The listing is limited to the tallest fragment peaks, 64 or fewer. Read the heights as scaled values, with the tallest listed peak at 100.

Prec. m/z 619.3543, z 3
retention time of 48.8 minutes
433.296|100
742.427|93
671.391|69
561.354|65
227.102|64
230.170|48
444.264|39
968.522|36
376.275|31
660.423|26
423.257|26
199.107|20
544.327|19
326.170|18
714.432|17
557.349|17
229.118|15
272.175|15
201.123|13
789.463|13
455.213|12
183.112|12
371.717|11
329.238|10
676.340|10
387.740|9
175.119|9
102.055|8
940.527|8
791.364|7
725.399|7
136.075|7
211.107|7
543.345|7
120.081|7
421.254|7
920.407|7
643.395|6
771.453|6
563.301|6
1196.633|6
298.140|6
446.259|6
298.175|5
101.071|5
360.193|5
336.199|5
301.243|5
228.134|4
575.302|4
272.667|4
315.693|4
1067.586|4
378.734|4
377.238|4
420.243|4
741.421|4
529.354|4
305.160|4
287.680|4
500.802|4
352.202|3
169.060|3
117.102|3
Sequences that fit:
* (+229.16)-VDINAPEVEVQGK(+229.16) 0.99
Mods: a TMT 6/10/11-plex tag on the N-terminus and a TMT 6/10/11-plex tag on K13
Formula: C76[13C]8H140N18[15N]2O26
Error: -2.5 ppm
Cleavages seen: 11 of 12
Protein: AHNAK nucleoprotein (Ahnak, E9Q616)
Organism: Mus musculus
Peaks accounted for: 101.07 (imm. Q); 102.06 (imm. E); 199.11 (internal-PE-CO); 201.12 (internal-DI-CO); 227.10 (internal-PE); 228.13 (internal-IN); 229.12 (internal-DI); 230.17 (cleaved tag); 272.67 (y3-NH3²⁺); 298.14 (internal-APE); 301.24 (a1); 326.17 (internal-PEV); 329.24 (b1); 376.28 (y1); 433.30 (y2); 444.26 (b2); 455.21 (internal-PEVE); 529.35 (a3); 543.35 (y3-H2O); 544.33 (y3-NH3); 557.35 (b3); 561.35 (y3); 643.40 (y4-NH3); 660.42 (y4); 671.39 (b4); 714.43 (a5); 725.40 (b5-NH3); 742.43 (b5); 771.45 (y5-H2O); 789.46 (y5); 940.53 (a7); 968.52 (b7); 1067.59 (b8); 1196.63 (b9)

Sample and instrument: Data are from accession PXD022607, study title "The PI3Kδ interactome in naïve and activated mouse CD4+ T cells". Material from Mus musculus was analysed. Protein cleavage by trypsin. Spectra were recorded on Q Exactive Plus using HCD fragmentation.